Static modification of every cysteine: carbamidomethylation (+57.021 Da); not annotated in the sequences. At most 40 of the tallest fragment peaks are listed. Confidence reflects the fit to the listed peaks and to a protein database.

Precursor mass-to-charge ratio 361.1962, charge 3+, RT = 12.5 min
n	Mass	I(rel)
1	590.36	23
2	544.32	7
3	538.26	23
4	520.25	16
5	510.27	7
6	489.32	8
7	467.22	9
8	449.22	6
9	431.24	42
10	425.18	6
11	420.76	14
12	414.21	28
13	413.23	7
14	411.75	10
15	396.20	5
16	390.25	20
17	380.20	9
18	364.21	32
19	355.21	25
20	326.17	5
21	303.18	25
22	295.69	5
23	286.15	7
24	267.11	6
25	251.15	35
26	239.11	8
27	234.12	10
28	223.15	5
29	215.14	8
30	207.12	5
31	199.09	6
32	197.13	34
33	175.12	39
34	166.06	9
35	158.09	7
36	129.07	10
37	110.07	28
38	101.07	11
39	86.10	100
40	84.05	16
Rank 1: IHESALQQR
Probability correct: 99%
Competing matches: nothing close
Molecular formula: C45H76N16O15; Calculated monoisotopic mass: 1080.5676 Da; Precursor mass error: -0.8 ppm; Share of listed intensity explained: 66%; Cleavages seen: 7 of 8; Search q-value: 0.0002; Observed mass: 1080.567 Da; Order not shown by the fragments: I1-H2
Fragment ions: 84.05 [immonium E-H2O]; 86.10 [immonium L/I]; 101.07 [immonium Q]; 110.07 [immonium H]; 158.09 [y1-NH3]; 175.12 [y1]; 223.15 [a2]; 239.11 [internal HE-CO]; 251.15 [b2]; 267.11 [internal HE]; 286.15 [y2-NH3]; 303.18 [y2]; 380.20 [b3]; 413.23 [y3-H2O]; 414.21 [y3-NH3]; 425.18 [internal HESA]; 431.24 [y3]; 449.22 [b4-H2O]; 467.22 [b4]; 510.27 [a5]; 520.25 [b5-H2O]; 538.26 [b5]; 544.32 [y4]

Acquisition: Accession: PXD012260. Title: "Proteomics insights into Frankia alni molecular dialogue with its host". The sample was taken from Frankia alni ACN14a. Sample details: strain: ACN14a. enzyme=trypsin. Acquisition was done on Q Exactive.